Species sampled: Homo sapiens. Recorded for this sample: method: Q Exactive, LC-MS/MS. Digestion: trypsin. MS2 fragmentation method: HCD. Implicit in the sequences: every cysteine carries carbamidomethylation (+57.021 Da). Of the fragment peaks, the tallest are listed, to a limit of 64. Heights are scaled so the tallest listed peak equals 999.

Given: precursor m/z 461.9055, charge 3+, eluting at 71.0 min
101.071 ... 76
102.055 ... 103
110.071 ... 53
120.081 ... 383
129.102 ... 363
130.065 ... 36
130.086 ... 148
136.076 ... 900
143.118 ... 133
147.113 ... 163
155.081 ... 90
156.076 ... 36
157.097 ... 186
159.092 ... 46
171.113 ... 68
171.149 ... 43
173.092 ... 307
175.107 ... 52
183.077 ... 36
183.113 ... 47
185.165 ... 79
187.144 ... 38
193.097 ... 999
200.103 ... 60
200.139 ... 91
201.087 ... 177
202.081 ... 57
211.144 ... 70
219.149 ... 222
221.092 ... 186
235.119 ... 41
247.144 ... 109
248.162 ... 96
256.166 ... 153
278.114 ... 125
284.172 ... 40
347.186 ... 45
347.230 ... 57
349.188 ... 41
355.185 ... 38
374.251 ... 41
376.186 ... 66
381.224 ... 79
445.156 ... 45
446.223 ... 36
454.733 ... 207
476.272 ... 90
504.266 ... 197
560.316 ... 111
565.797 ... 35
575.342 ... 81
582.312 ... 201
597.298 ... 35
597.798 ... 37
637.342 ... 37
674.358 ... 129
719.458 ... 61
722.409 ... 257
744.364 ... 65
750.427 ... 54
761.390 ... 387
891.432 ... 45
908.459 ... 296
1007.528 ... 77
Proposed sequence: GYGVVFSNGERAK
Reliability: 0.99
Mods: none
Molecular formula: C61H94N18O19
Cleavages seen: 9 of 12
Protein: Cytochrome P450 2A6 (CYP2A6, P11509)
Protein positions: 113-125
Taxon: Homo sapiens
Order taken from the database: G1-Y2, G9-E10, R11-A12
Labelled peaks: 102.055 [E immonium], 120.081 [F immonium], 129.102 [y1-H2O], 130.086 [y1-NH3], 136.076 [Y immonium], 147.113 [y1], 157.097 [GV internal], 193.097 [a2], 200.139 [y2-H2O], 202.081 [SN internal], 219.149 [VF-CO internal], 221.092 [b2], 247.144 [VF internal], 256.166 [GVV internal], 278.114 [b3], 374.251 [y3], 446.223 [y8-NH3++], 454.733 [y8++], 504.266 [y9++], 560.316 [y5], 582.312 [y11++], 674.358 [y6], 744.364 [y7-NH3], 761.390 [y7], 891.432 [y8-NH3], 908.459 [y8], 1007.528 [y9]